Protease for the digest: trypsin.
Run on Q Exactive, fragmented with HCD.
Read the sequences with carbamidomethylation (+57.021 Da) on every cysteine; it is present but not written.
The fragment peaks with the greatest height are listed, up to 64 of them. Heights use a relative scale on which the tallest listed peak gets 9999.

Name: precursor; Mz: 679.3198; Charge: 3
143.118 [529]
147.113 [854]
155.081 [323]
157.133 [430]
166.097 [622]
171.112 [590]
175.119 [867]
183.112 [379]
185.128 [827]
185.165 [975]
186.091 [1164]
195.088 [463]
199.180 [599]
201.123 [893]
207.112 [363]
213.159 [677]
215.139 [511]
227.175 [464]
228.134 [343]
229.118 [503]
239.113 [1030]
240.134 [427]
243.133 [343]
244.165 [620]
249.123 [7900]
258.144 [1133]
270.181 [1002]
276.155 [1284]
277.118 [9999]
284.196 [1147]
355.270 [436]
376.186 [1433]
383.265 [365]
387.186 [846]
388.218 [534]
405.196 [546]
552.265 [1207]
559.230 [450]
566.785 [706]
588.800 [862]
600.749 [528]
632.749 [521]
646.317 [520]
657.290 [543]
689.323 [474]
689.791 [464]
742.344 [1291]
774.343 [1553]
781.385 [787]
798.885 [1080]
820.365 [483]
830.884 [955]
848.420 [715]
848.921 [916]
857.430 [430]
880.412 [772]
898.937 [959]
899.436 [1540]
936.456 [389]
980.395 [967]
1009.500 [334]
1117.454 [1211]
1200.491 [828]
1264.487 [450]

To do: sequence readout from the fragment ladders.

Precursor neutral mass is 2034.938 Da (m/z 679.3198, charge state 3+).

y ions: C-terminus first, starting mass water plus a proton (19.018):
y1 147.113: +128.095 = K
y2 276.155: +129.042 = E
y3 405.196: +129.041 = E
y4 552.265: +147.069 = F
y5 689.323: +137.058 = H
y6 820.365: +131.042 = M
y7 980.395: +160.030 = C(+57.02)
y8 1117.454: +137.059 = H
y9 1264.487: +147.033 = M(+15.99)
Step from the final y ion to the whole peptide (MH+): 771.46 = an unread stretch

b ions read from the N-terminal end; the starting point is a proton (1.007):
b2 277.118: +276.111 = a gap (could be E + F, in either order)
b3 376.186: +99.068 = V

The complement of y 1264.487 lies 396.28 from b 376.186: an unread stretch

Combined: [gap 276.111]V[gap 396.28]M[+15.9949]HCMHFEEK. These steps give only the mass of each gap.

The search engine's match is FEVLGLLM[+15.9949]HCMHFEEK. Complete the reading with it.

276.111 Da is FE, whose residues add up to 276.111.
396.28 Da is LGLL, whose residues add up to 396.274.
Total: 2034.937 Da calculated, 2034.938 Da from the precursor.

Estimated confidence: firm, 99%
Fragment annotation: 147.113 (y1), 276.155 (y2), 405.196 (y3), 552.265 (y4), 689.323 (y5), 820.365 (y6), 980.395 (y7), 1117.454 (y8), 559.230 (y8^2+), 1264.487 (y9), 632.749 (y9^2+), 774.343 (y12^2+), 830.884 (y13^2+), 880.412 (y14^2+), 277.118 (b2), 376.186 (b3), 258.144 (y2-18), 387.186 (y3-18), 1200.491 (y9-64), 600.749 (y9-64^2+), 742.344 (y12-64^2+), 798.885 (y13-64^2+), 848.420 (y14-64^2+), 249.123 (a2), 143.118 (internal LG-28), 171.112 (internal LG), 185.165 (internal VL-28), 199.180 (internal LL-28), 201.123 (internal EV-28), 213.159 (internal VL), 227.175 (internal LL), 229.118 (internal EV), 270.181 (internal VLG), 284.196 (internal LGL), 383.265 (internal VLGL), 848.921 (y14-64^2+ isotope)